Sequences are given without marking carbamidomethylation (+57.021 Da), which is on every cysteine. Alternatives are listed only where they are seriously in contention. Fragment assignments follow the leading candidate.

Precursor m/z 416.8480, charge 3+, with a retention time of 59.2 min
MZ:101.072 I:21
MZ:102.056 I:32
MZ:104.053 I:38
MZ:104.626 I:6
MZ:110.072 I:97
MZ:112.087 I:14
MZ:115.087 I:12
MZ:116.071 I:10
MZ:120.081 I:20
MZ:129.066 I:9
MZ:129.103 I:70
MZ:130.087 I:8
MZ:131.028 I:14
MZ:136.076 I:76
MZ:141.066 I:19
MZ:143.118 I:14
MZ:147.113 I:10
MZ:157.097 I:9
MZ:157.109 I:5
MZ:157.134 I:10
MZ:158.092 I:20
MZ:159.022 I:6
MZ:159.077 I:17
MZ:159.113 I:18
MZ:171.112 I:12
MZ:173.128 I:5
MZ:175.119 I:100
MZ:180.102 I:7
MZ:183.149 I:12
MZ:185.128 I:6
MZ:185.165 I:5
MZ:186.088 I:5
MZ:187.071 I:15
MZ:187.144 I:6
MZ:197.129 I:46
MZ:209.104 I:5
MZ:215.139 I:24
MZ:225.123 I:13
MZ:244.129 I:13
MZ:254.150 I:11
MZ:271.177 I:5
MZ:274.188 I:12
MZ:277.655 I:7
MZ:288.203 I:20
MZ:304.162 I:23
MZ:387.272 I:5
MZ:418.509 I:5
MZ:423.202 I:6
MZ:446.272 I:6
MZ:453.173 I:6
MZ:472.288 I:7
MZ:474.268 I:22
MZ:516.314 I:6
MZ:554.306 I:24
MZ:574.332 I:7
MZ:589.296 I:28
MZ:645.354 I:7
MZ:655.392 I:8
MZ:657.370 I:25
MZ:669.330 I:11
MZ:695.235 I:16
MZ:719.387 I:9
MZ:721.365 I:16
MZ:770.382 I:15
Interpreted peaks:
- y(1), 175.119
- y(2), 304.162
- y(4), 554.306
- y(4)(2+), 277.655
- y(5), 669.330
- y(6), 770.382
- b(6), 695.235
- y(1)-H2O, 157.109
- y(1)-NH3, 158.092
- b(2)-CH4SO, 141.066
- E immonium, 102.056
- M immonium, 104.053
- H immonium, 110.072
- R-NH3 immonium, 112.087
- Y immonium, 136.076
Top candidate: M[Oxidation]GE[Dehydrated]YTDHIER
Certainty: very likely
Formula: C52H77N15O19S
Precursor mass error: -1.5 ppm
Matched intensity: 44%
Cleavages seen: 5 of 9
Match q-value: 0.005
Source protein: PF12447 family protein (L490_4310, A0ABR4RJ94)
Taxon: Bordetella bronchiseptica
Precursor neutral mass: 1247.522 Da
Order taken from the database: M1-Y4, H7-I8

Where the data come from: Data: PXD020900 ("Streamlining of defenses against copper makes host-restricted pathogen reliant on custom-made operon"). Species: Bordetella bronchiseptica. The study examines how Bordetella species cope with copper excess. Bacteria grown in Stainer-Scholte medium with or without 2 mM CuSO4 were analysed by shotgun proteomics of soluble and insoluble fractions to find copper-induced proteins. Conditions of this sample: material: cells; medium: Stainer-Scholte medium. Proteins were proteolysed with trypsin. Instrument for these spectra: Q Exactive.